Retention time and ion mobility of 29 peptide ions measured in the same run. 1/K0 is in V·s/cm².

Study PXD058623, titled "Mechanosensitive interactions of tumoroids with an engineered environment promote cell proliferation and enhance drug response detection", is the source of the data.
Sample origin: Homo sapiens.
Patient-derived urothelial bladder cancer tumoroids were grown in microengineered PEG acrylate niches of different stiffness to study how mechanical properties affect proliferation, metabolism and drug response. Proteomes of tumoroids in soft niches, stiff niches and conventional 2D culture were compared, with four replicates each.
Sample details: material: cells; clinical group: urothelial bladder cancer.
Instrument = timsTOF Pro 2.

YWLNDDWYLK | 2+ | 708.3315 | 37.5 min | 0.965
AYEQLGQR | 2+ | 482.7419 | 10.5 min | 0.790
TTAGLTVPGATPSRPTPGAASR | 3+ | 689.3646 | 39.9 min | 0.908
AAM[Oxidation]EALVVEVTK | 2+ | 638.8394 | 23.9 min | 0.926
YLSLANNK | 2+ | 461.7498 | 15.2 min | 0.765
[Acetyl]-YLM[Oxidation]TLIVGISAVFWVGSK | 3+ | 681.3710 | 28.2 min | 0.940
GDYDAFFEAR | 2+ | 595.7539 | 30.0 min | 0.859
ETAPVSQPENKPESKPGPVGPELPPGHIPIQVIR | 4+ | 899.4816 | 27.8 min | 1.066
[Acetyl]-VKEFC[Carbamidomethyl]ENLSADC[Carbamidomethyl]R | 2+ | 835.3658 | 22.8 min | 1.041
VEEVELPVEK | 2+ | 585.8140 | 23.2 min | 0.896
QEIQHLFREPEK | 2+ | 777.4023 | 15.8 min | 0.979
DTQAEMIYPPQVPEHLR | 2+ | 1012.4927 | 28.6 min | 1.164
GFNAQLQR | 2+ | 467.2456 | 14.0 min | 0.778
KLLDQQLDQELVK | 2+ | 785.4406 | 25.6 min | 1.027
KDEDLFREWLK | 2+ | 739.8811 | 31.6 min | 0.979
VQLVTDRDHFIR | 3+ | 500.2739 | 18.4 min | 0.783
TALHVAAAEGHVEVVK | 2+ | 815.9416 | 16.1 min | 1.065
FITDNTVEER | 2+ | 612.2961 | 16.4 min | 0.884
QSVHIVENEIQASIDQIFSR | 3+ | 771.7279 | 41.8 min | 0.903
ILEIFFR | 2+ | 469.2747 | 38.0 min | 0.770
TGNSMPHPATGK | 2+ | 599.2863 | 7.0 min | 0.835
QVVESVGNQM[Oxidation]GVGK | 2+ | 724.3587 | 26.5 min | 0.996
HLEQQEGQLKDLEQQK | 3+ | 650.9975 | 14.1 min | 0.883
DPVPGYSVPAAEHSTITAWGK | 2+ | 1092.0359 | 29.3 min | 1.198
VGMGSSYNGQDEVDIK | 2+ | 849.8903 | 19.8 min | 1.031
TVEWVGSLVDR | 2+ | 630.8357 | 32.4 min | 0.893
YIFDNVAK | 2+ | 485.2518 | 23.6 min | 0.795
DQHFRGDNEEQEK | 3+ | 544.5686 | 6.0 min | 0.762
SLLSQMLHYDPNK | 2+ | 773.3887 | 34.5 min | 1.046